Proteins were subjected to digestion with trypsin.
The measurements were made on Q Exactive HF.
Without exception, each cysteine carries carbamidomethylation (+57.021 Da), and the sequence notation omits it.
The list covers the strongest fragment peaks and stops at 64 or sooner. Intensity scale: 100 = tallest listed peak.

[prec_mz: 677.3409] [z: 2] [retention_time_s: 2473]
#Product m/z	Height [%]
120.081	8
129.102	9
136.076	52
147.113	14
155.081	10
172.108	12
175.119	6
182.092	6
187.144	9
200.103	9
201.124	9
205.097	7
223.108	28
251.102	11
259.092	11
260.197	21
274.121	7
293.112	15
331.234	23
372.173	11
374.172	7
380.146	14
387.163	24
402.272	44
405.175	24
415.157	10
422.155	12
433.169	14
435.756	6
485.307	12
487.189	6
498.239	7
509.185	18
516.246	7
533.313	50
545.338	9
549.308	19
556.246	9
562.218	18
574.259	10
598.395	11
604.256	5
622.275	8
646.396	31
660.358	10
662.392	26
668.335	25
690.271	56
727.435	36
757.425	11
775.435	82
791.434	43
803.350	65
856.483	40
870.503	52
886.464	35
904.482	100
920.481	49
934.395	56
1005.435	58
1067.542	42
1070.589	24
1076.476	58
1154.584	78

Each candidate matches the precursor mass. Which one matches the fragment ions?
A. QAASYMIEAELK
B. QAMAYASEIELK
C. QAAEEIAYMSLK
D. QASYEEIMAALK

The answer is D, QASYEEIMAALK.

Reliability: 0.99
Assigned peaks:
- y(8), 904.48
- y(7), 775.44
- y(10), 1154.58
- b(7)-H2O, 803.35
- b(10)-H2O, 1076.48
- b(9)-H2O, 1005.44
- b(6)-H2O, 690.27
- b(8)-H2O, 934.40
- immonium Y, 136.08
- y(5), 533.31
- y(4), 402.27
- y(9), 1067.54
- y(8)-H2O, 886.46
- y(6), 646.40
- internal SY-CO, 223.11
- p-H2O(2+), 668.34
- y(3), 331.23
- y(2), 260.20
- internal SYEE, 509.19
- b(5)-NH3, 562.22
- internal YE, 293.11
- b(4)-NH3, 433.17
- internal SYE, 380.15
- y(1), 147.11
- a(2), 172.11
- internal YEE, 422.16
- internal SY, 251.10
- y(7)-H2O, 757.43
- internal EE, 259.09
- y(1)-H2O, 129.10
- b(2), 200.10
- internal MAA, 274.12
- internal EIM, 374.17
- b(2)-H2O, 182.09